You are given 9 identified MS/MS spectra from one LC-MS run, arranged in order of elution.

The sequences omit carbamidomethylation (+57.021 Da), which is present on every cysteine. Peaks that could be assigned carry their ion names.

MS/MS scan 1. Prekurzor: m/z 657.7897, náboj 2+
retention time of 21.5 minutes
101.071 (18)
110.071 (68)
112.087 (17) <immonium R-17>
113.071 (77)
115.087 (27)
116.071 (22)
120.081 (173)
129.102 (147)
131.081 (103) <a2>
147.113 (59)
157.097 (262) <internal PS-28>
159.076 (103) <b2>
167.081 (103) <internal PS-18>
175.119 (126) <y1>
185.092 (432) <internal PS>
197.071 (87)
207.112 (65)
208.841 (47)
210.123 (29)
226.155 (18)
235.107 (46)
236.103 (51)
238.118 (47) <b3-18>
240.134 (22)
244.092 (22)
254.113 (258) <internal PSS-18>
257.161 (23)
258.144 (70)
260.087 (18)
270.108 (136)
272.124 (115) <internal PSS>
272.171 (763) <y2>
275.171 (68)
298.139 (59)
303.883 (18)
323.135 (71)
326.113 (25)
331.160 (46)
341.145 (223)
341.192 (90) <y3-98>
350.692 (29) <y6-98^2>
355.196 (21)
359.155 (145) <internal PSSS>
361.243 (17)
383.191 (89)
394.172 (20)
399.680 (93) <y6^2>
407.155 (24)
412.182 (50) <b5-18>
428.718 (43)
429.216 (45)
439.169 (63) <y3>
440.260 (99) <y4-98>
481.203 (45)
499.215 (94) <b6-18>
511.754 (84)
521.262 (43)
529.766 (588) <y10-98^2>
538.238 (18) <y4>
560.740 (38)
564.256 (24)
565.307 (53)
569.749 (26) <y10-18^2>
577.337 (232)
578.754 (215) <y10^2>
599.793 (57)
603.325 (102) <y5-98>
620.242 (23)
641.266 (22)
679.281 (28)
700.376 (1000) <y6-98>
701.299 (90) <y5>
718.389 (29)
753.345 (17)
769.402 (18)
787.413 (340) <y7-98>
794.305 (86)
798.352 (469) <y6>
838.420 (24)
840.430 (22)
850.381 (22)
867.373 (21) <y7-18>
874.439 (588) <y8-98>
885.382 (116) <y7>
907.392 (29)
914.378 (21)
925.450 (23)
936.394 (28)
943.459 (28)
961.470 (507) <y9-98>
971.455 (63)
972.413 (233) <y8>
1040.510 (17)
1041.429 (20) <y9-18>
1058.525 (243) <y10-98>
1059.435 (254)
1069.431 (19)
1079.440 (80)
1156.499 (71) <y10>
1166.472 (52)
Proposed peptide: GTPSSSPYVS[Phospho]PR
Certainty: 99%
Share of listed intensity explained: 69%
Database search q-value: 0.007

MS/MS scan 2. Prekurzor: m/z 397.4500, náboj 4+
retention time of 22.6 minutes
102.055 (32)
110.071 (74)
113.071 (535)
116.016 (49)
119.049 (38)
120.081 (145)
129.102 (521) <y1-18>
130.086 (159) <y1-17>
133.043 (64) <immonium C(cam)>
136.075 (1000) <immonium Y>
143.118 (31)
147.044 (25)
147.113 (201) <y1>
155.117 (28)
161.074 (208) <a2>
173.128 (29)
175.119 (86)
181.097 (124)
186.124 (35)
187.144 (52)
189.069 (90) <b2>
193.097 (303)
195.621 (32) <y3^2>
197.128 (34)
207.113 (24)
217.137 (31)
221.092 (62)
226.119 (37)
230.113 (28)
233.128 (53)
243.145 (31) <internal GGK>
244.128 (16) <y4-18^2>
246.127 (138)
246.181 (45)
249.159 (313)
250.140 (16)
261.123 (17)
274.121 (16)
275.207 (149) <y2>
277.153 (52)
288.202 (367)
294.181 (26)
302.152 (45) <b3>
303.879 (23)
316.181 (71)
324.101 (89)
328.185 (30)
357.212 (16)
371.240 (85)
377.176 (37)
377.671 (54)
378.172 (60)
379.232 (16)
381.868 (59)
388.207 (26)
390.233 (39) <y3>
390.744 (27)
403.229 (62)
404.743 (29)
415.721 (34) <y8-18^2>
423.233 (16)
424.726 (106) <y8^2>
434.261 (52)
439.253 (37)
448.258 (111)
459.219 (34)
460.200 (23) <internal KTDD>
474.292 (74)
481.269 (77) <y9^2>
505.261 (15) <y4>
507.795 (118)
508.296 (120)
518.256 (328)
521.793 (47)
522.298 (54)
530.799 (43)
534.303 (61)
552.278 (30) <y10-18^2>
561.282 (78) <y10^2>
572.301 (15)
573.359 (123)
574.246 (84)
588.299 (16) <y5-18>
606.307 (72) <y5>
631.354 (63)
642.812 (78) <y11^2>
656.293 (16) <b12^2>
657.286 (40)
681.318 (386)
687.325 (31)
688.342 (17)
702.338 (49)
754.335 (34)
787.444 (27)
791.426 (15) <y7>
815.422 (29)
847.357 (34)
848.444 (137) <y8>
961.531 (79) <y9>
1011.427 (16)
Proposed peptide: GMIYCLGGKTDDKK picked at isotope +1
Certainty: 99%
Share of listed intensity explained: 37%
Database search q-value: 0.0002

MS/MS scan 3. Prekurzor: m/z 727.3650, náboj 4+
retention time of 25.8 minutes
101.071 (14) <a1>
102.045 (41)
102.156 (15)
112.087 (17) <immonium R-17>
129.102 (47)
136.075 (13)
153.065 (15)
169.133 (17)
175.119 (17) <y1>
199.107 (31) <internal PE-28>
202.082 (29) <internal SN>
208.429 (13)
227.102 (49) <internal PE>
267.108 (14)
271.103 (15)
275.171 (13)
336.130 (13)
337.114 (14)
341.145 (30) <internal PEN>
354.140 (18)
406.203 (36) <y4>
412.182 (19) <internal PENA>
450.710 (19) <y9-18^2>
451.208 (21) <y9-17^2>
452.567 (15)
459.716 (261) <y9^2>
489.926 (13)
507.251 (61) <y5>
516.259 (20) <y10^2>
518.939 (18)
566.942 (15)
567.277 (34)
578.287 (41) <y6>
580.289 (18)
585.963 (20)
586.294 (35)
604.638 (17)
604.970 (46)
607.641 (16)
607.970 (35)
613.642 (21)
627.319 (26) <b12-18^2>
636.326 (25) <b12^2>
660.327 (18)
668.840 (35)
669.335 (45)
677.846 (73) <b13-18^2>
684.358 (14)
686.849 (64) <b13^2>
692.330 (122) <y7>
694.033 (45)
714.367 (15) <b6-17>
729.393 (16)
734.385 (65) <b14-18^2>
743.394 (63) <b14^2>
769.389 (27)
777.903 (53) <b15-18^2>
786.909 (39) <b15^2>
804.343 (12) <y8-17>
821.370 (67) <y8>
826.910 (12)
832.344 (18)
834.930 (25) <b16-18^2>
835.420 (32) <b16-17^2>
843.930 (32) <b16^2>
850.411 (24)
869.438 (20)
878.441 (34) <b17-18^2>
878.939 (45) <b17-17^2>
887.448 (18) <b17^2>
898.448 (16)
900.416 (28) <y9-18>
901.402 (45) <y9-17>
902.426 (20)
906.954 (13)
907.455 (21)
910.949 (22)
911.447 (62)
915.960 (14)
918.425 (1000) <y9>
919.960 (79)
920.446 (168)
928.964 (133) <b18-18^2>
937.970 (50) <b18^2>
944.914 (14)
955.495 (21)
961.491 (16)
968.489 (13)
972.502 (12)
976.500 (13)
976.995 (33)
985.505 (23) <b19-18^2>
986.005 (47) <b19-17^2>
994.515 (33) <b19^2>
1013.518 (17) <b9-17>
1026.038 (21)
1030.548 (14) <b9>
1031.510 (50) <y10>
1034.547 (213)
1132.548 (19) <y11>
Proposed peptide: QKTHVHIGEGPSTISNSTIPENATSSGR picked at isotope +1
Certainty: 99%
Share of listed intensity explained: 65%
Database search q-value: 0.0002

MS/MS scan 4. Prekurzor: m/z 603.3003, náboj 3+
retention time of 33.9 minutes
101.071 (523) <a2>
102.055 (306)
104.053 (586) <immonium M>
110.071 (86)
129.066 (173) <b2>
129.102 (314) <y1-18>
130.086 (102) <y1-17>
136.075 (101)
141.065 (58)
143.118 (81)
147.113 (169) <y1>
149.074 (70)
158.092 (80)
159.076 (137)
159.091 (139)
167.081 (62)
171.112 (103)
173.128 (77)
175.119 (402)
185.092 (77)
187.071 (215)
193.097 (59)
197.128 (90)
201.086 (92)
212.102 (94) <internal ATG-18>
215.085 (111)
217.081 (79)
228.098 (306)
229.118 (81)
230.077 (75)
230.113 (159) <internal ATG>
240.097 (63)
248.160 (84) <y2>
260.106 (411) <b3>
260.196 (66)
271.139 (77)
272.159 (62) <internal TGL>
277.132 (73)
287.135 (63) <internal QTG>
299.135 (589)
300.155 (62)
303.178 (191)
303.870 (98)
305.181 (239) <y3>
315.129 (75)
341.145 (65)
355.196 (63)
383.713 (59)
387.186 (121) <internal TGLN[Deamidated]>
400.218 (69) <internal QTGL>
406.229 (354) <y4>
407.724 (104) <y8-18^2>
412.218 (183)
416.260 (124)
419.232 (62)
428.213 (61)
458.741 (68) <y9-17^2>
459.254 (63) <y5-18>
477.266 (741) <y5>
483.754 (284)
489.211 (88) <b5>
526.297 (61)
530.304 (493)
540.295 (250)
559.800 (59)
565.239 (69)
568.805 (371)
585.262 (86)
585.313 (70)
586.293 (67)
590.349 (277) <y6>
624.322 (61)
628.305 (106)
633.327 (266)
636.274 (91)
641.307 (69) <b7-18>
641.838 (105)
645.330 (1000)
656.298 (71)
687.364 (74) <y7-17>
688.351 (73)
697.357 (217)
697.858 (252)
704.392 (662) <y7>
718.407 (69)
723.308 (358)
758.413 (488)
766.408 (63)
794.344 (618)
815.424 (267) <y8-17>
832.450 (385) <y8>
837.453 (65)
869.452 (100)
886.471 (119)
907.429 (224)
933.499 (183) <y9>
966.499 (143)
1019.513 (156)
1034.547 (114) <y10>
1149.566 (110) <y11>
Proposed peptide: GAMQTGLN[Deamidated]TTQNIATGTK
Certainty: 95%
Share of listed intensity explained: 37%
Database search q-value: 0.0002

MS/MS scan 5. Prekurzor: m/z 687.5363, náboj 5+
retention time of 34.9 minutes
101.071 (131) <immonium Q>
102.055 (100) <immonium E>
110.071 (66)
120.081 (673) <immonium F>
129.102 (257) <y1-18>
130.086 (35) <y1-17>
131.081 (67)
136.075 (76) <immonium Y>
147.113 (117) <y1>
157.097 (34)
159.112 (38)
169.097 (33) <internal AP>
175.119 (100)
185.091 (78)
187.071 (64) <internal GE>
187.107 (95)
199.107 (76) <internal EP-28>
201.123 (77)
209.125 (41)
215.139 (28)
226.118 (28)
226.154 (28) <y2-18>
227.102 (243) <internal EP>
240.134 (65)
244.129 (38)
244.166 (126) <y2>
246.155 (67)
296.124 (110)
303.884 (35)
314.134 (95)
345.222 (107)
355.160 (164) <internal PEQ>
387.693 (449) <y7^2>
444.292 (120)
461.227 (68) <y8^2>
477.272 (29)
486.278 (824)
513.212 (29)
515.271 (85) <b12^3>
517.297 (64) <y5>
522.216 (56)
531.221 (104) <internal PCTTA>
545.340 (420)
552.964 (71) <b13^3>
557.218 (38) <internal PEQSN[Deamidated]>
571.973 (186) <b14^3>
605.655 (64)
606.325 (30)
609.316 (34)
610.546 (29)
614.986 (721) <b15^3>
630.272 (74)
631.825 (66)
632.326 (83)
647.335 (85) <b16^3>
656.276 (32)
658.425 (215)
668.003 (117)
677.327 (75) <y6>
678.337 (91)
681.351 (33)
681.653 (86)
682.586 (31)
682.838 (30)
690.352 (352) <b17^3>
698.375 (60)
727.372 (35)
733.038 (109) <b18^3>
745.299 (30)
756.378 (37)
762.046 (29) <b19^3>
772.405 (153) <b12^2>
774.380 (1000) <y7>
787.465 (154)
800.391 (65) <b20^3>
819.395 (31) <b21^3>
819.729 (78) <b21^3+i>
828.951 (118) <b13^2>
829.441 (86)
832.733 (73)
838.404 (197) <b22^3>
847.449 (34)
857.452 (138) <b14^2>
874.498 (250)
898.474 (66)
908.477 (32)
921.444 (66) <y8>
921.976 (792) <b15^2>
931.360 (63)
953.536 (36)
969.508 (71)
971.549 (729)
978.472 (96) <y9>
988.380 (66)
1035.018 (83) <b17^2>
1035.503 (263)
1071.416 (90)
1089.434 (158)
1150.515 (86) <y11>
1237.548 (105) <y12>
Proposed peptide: REYKPKPREPFDLGEPEQSN[Deamidated]GGFPCTTAPK
Certainty: 98%
Share of listed intensity explained: 56%
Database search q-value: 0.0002

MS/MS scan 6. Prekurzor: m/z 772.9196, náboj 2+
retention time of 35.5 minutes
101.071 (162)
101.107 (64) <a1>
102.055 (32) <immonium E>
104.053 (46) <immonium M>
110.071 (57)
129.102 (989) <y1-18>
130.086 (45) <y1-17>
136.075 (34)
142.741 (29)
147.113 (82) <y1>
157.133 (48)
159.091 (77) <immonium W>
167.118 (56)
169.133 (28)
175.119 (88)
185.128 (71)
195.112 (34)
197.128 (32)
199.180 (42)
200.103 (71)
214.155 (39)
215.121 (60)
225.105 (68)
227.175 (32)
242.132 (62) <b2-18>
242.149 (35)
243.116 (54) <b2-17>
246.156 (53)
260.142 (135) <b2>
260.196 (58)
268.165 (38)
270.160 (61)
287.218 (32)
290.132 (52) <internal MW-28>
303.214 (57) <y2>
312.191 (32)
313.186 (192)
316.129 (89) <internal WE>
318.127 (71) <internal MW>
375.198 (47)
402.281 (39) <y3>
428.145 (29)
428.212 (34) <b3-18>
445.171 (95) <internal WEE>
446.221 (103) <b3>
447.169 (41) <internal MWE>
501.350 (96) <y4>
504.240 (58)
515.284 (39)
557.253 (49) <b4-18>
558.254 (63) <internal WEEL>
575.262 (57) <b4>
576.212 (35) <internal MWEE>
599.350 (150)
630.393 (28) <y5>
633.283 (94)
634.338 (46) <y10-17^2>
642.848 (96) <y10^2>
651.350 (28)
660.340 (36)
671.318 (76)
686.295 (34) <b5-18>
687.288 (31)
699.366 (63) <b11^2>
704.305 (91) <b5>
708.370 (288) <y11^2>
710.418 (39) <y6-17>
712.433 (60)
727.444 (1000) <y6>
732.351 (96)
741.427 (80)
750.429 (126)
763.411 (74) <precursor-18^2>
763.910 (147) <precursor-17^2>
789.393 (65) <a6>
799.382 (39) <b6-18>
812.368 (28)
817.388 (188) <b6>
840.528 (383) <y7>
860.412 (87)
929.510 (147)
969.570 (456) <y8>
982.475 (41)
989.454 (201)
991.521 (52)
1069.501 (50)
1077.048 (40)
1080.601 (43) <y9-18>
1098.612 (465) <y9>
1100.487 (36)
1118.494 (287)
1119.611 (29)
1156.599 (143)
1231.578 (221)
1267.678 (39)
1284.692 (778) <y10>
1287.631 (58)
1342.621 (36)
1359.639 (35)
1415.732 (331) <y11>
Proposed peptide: KMWEELPEVVRK picked at isotope +1
Certainty: 99%
Share of listed intensity explained: 64%
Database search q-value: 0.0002

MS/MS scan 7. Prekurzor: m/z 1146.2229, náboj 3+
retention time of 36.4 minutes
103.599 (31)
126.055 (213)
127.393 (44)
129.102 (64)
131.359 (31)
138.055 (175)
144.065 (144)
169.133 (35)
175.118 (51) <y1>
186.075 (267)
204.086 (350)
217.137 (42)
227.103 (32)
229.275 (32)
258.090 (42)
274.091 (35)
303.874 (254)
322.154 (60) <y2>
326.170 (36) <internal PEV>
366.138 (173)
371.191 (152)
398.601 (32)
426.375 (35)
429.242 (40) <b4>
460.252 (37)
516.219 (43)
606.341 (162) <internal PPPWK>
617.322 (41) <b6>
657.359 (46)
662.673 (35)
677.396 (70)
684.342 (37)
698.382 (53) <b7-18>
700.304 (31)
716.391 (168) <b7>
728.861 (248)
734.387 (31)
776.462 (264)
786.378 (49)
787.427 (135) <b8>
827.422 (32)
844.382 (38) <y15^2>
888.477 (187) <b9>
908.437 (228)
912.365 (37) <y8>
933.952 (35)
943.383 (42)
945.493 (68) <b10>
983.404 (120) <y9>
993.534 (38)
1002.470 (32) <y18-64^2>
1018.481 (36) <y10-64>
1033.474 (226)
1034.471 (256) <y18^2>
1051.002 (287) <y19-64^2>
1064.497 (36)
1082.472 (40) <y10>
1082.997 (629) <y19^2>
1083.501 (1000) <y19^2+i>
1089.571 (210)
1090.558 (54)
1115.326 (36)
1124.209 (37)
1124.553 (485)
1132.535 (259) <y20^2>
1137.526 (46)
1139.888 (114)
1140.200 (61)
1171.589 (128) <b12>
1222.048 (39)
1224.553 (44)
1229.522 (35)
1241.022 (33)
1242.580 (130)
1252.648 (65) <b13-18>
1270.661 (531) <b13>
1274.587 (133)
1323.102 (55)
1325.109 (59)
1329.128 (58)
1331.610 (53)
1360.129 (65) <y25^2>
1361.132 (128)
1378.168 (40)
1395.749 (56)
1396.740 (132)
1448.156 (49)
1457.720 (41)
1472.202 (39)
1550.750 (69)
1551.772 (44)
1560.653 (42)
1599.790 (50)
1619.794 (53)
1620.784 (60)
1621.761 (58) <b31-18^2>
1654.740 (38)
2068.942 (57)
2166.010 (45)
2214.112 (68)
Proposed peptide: KTQASTVATGPEVPPPWKQEGYVASSSEAEM[Oxidation]R picked at isotope +2
Certainty: 90%
Share of listed intensity explained: 42%
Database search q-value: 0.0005

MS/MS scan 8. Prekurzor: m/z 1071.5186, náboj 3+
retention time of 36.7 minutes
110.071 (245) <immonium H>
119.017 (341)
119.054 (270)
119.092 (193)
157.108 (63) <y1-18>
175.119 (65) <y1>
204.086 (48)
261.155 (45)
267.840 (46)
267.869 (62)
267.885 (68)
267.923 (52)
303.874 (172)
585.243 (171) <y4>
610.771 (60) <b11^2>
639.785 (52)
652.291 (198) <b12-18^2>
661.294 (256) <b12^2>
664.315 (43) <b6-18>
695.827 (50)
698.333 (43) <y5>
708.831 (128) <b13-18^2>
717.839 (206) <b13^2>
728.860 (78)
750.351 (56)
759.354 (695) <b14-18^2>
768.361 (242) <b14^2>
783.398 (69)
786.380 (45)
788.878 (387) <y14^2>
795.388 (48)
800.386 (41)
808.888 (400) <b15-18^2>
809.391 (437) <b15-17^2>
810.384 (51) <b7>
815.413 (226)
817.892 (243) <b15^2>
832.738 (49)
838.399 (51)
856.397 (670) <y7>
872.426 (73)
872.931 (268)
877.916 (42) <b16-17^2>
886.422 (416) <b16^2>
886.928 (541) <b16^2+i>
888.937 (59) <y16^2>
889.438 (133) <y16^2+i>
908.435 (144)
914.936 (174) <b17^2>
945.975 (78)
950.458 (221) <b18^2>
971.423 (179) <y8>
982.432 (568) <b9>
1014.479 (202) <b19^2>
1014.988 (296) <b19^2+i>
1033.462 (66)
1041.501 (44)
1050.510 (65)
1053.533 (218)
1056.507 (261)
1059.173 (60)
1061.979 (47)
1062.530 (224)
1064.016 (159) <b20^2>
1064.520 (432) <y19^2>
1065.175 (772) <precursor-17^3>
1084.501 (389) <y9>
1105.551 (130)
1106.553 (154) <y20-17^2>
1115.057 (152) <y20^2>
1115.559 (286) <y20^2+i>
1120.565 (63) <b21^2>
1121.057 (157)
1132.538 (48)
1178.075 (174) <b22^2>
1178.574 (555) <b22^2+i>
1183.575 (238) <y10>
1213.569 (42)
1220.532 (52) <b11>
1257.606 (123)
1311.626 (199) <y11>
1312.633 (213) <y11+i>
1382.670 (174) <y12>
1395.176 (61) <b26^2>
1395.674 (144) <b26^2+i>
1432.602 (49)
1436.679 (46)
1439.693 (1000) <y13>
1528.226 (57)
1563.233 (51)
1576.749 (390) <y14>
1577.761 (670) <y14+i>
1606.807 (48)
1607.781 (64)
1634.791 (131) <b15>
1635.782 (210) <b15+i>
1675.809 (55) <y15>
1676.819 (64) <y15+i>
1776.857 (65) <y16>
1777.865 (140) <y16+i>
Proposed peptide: RHETASQGDTHTLTVHGAQVLDSAIYSCR picked at isotope +2
Certainty: 99%
Share of listed intensity explained: 76%
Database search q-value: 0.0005

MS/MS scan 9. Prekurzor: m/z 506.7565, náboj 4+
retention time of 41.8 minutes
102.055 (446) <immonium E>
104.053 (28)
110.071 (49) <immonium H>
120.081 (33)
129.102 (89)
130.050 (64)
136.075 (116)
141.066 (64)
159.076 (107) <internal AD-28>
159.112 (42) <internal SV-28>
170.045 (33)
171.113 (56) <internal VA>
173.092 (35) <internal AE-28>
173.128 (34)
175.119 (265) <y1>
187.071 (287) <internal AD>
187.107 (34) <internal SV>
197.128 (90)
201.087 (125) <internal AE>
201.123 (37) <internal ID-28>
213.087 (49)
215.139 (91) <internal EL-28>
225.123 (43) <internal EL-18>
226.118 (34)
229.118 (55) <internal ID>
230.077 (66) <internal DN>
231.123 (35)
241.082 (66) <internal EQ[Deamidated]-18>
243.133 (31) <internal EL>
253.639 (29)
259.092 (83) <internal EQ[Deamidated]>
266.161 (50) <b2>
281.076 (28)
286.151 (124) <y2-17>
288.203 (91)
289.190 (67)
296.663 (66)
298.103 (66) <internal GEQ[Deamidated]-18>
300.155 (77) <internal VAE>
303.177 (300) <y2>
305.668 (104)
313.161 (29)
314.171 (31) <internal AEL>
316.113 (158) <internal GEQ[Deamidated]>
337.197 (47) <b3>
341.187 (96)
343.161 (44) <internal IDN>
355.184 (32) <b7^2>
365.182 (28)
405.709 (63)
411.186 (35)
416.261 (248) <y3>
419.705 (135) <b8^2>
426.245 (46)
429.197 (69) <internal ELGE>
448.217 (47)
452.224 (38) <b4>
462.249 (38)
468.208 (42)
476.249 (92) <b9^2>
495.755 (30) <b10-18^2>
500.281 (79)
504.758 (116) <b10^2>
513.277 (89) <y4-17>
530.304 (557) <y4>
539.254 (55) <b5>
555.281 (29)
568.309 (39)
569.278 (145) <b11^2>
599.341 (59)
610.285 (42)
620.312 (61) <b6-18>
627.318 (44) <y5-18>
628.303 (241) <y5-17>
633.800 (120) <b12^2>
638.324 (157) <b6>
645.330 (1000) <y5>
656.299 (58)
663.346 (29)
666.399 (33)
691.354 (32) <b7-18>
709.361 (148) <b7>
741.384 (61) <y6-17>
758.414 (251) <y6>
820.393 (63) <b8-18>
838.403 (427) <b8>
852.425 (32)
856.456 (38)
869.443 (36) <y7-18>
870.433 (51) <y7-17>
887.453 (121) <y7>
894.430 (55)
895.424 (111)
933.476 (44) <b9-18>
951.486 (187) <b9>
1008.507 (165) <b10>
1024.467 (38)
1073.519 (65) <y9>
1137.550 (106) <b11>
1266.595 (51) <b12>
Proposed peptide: KHADSVAELGEQ[Deamidated]IDNLQR
Certainty: 99%
Share of listed intensity explained: 79%
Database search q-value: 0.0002

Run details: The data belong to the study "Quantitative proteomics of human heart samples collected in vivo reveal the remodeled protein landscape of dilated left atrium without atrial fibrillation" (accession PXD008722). The sample was obtained from Homo sapiens. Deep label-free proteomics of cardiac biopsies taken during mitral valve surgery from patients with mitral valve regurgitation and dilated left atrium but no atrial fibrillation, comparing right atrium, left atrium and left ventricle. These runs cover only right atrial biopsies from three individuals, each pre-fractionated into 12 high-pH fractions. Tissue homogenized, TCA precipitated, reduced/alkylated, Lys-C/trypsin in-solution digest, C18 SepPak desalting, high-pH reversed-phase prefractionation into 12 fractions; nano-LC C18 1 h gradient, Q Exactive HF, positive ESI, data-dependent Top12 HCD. Recorded for this sample: material: right atrium biopsy; clinical group: mitral valve regurgitation; fraction: 9. The digesting enzyme was trypsin. How were the ions fragmented? By HCD.